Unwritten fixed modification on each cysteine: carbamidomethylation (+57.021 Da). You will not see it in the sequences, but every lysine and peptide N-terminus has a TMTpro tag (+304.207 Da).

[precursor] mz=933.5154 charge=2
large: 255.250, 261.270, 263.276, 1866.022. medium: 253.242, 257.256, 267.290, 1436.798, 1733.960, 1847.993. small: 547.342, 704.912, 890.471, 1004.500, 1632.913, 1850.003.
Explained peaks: b2+ (547.34), b5+ (890.47), b6+ (1004.50), b7+ (1436.80), b9+ (1632.91), b10+ (1733.96), prec+ (1866.02)
Shortlist: {"LENNDNKPVTN": "90%"}
Modified residues: only the fixed ones | Formula: C67[13C]14H134N18[15N]4O27 | Calculated mass: 1865.0140 Da | Precursor mass error: +1.2 ppm | Share of listed intensity explained: 48% | Bonds covered: 6 of 10 | Neutral mass: 1865.016 Da | Peptide ends: one end was not made by the enzyme | Order not shown by the fragments: L1-E2, N3-D5, P8-V9

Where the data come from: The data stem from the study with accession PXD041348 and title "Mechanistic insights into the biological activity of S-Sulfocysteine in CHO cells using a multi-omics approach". The sample is from Cricetulus griseus. The protein sample was treated with trypsin for digestion. Data were collected on timsTOF Pro.